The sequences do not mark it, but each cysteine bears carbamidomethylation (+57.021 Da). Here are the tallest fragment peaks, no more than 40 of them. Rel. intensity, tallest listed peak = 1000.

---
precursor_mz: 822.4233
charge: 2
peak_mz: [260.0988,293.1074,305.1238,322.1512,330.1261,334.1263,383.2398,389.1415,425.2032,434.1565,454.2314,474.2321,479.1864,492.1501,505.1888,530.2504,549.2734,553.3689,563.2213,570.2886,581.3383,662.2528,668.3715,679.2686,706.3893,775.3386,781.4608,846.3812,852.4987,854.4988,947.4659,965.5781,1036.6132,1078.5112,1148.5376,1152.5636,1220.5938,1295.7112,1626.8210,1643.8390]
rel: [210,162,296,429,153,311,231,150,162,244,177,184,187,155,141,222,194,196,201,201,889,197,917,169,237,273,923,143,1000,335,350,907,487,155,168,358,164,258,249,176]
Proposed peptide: WYEEALAISPTHVK - 99%
Mods: none | Chemical formula: C77H114N18O22 | Theoretical neutral mass: 1642.8355 Da | Precursor mass error: -2.1 ppm | Bond coverage: 8 of 13 | Protein match: Tetratricopeptide repeat protein 7B (TTC7B, Q86TV6) | Protein's organism: Homo sapiens | Order not fixed by the main ion series: W1-E3, P10-T11, H12-K14
Peak labels:
ion	m/z
y3	383.2398
y5	581.3383
y6	668.3715
y7	781.4608
y8	852.4987
y9	965.5781
y10	1036.6132
b3	479.1864
b5	679.2686
a2	322.1512
prec	1643.8390
internal-EEA	330.1261

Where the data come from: Species: Homo sapiens. Enzymatic digestion was performed using trypsin. The mass spectrometer used for acquisition was timsTOF Pro. Fragment m/z values are singly charged equivalents where a charge could be assigned, and as recorded otherwise.